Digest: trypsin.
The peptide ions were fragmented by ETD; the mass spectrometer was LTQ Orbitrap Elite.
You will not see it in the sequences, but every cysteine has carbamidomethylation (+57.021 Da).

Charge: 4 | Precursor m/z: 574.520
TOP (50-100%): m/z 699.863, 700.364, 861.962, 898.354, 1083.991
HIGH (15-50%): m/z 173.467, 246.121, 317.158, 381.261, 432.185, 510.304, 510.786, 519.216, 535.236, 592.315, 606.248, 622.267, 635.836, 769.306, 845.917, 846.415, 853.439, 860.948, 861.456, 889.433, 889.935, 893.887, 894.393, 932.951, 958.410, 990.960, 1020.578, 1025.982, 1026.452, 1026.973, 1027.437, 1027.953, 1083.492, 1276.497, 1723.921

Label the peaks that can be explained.
z2 246.121, z3 317.158, c3 381.261, z4 432.185, c4 510.304, c8^2+ 510.786, z5 519.216, y5 535.236, c9^2+ 592.315, z6 606.248, y6 622.267, c10^2+ 635.836, c11^2+ 699.863, c11^2+ M+1 700.364, z7 769.306, c13^2+ 845.917, c13^2+ M+1 846.415, c14^2+ 889.433, c14^2+ M+1 889.935, z15^2+ 893.887, z15^2+ M+1 894.393, z8 898.354, c15^2+ 932.951, z16^2+ 958.410, c17^2+ 1025.982, c18^2+ 1083.492, c18^2+ M+1 1083.991, z11 1276.497

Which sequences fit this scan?
LLHEM[Oxidation]LLHYSQEYSSDADK
Certainty: 0.99
Close rivals: -

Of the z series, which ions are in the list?
z2, z3, z4, z5, z6, z7, z8, z11, z15 and z16.

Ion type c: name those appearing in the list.
c3, c4, c8, c9, c10, c11, c13, c14, c15, c17 and c18.

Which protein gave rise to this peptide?
ADP-ribosylation factor-binding protein GGA3 (Gga3, Q8BMI3), residues 227 to 245.